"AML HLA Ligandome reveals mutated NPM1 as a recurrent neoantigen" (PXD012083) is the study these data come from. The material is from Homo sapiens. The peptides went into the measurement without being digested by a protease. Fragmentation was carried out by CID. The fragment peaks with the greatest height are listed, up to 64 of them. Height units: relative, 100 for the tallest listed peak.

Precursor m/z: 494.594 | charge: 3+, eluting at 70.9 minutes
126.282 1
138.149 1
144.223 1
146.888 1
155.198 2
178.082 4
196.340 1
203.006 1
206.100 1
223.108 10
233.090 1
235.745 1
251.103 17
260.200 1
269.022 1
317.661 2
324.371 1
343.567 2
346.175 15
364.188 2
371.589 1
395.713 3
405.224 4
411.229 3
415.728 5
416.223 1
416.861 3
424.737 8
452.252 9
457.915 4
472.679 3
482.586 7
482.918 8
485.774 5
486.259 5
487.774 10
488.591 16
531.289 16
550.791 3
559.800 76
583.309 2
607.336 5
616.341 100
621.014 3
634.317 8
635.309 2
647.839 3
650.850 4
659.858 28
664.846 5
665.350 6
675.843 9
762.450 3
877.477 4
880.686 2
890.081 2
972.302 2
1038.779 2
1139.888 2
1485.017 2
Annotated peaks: 634.317 (y6), 317.661 (y6++), 395.713 (y7++ +R), 452.252 (y8++ +L), 487.774 (y9++ +A), 531.289 (y10++ +S), 559.800 (y11++ +G), 616.341 (y12++ +L), 411.229 (y12+++), 659.858 (y13++ +S), 251.103 (b2 +YS), 364.188 (b3 +L), 424.737 (b8++), 550.791 (y11-H2O++), 607.336 (y12-H2O++), 650.850 (y13-H2O++), 233.090 (b2-H2O), 346.175 (b3-H2O), 415.728 (b8-H2O++), 416.223 (b8-NH3++), 223.108 (a2), 488.591 (prec-H2O+++)
Match: YSLGSALRPSTSRS, probability 0.99
Modified residues: none
Molecular formula: C62H104N20O22
Backbone bonds with an ion: 8 of 13
Taxon: Homo sapiens
Order not fixed by the main ion series: P9-S14